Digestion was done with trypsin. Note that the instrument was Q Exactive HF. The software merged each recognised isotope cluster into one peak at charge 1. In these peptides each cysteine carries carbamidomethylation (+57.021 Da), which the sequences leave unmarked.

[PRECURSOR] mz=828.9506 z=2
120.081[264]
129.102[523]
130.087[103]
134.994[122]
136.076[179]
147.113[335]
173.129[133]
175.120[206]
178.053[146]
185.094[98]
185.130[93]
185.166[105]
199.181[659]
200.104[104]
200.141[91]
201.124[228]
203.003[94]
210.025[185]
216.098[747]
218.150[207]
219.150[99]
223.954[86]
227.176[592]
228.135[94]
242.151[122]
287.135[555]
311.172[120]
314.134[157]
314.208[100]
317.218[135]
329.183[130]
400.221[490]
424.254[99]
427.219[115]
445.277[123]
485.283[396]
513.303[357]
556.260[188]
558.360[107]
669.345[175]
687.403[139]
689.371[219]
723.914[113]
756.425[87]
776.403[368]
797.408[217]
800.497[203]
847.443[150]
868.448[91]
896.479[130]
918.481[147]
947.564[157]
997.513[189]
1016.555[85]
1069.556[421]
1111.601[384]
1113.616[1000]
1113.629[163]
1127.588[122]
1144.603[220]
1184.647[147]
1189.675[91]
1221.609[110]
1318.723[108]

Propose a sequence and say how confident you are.
LTNAIQDWIERVAK - 90%

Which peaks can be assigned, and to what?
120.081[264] ?
129.102[523] y1-H2O
130.087[103] y1-NH3
134.994[122] ?
136.076[179] ?
147.113[335] y1
173.129[133] ?
175.120[206] ?
178.053[146] ?
185.094[98] ?
185.130[93] ?
185.166[105] ?
199.181[659] ?
200.104[104] ?
200.141[91] y2-H2O
201.124[228] y2-NH3
203.003[94] ?
210.025[185] ?
216.098[747] ?
218.150[207] y2
219.150[99] ?
223.954[86] ?
227.176[592] ?
228.135[94] ?
242.151[122] ?
287.135[555] ?
311.172[120] b3-H2O
314.134[157] ?
314.208[100] ?
317.218[135] y3
329.183[130] b3
400.221[490] b4
424.254[99] ?
427.219[115] ?
445.277[123] ?
485.283[396] ?
513.303[357] b5
556.260[188] ?
558.360[107] ?
669.345[175] ?
687.403[139] ?
689.371[219] ?
723.914[113] ?
756.425[87] ?
776.403[368] ?
797.408[217] ?
800.497[203] ?
847.443[150] ?
868.448[91] ?
896.479[130] ?
918.481[147] ?
947.564[157] ?
997.513[189] ?
1016.555[85] y8
1069.556[421] ?
1111.601[384] ?
1113.616[1000] ?
1113.629[163] ?
1127.588[122] y9-NH3
1144.603[220] y9
1184.647[147] ?
1189.675[91] ?
1221.609[110] ?
1318.723[108] ?

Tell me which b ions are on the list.
b3, b4 and b5.

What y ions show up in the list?
y1, y2, y3, y8 and y9.

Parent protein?
CTP synthase 1 (URA7, P28274, Saccharomyces cerevisiae), residues 117 to 130.